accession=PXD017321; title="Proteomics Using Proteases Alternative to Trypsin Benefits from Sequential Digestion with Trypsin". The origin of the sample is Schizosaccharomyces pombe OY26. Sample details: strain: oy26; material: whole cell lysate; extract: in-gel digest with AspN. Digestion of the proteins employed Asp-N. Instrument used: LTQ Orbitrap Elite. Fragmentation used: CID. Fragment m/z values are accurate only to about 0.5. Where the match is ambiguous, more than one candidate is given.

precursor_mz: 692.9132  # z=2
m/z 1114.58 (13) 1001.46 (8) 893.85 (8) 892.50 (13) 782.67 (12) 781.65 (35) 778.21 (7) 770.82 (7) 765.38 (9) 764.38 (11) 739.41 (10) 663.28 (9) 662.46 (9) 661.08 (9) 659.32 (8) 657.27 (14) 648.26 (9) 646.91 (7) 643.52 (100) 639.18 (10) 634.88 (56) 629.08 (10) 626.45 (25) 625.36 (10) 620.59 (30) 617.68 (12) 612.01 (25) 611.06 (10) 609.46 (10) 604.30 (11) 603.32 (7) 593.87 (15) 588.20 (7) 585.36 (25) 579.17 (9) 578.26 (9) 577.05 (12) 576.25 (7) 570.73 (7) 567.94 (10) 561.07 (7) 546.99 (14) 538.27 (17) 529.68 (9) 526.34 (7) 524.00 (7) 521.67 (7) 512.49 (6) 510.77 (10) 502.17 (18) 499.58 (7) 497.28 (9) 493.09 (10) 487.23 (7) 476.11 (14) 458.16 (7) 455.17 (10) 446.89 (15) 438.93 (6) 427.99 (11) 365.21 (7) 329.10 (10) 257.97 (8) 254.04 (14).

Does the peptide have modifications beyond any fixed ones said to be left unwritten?
No reportable modification.

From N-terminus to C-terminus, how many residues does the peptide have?
Its length is 11 residues.

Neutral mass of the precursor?
1383.812 Da, the result of (m/z minus 1.00728) times 2.

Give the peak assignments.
[(254.04, "b2-NH3"), (458.16, "y4-H2O"), (476.11, "y4"), (497.28, "b4"), (604.30, "y5"), (625.36, "b5"), (764.38, "b6-NH3"), (781.65, "b6"), (782.67, "b6 iso1"), (892.50, "b7-NH3"), (1001.46, "y8"), (1114.58, "y9")]

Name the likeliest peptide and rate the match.
NRLLQRKQMVV
Chance of being right: 0.99

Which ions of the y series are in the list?
y4, y5, y8 and y9.

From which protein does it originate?
Small ribosomal subunit protein eS24A (rps2401, O13784), residues 15 to 25; it is shared, with other genes numbering 1.

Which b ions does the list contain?
b4, b5 and b6.

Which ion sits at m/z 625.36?
Peak at m/z 625.36, assigned b5: the first 5 residues (NRLLQ), charge 1+.